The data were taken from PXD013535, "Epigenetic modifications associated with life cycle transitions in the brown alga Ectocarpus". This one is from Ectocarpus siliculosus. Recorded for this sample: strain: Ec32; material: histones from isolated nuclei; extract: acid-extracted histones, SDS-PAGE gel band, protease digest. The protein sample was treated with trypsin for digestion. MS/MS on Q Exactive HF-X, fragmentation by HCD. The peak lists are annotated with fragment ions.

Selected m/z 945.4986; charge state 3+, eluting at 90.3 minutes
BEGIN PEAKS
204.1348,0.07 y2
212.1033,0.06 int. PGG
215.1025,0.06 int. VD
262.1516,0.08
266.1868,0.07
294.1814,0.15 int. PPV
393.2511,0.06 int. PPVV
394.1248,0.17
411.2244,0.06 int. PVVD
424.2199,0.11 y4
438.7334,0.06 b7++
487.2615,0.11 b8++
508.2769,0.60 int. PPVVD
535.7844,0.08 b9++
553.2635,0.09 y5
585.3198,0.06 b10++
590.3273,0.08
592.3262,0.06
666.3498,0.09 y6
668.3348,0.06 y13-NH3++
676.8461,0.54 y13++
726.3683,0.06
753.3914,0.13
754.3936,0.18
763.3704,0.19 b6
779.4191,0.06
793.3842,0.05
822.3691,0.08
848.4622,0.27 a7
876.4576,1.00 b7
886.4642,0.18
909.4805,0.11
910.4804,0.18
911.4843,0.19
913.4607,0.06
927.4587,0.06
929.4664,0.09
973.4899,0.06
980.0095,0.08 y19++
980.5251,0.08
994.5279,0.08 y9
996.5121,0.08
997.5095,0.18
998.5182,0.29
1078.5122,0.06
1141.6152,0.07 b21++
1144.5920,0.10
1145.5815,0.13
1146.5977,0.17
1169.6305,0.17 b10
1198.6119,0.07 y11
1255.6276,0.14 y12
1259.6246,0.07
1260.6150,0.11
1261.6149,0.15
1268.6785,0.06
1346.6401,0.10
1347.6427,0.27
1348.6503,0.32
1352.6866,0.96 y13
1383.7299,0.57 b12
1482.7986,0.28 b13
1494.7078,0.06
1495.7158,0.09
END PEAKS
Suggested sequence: RLSEYNLPPVVDVPGGFNTLLEGYGK, high, 99%
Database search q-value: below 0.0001 | From protein: PsbP C-terminal domain-containing protein (Esi_0368_0002, D8LLI1) | Residues: 97-122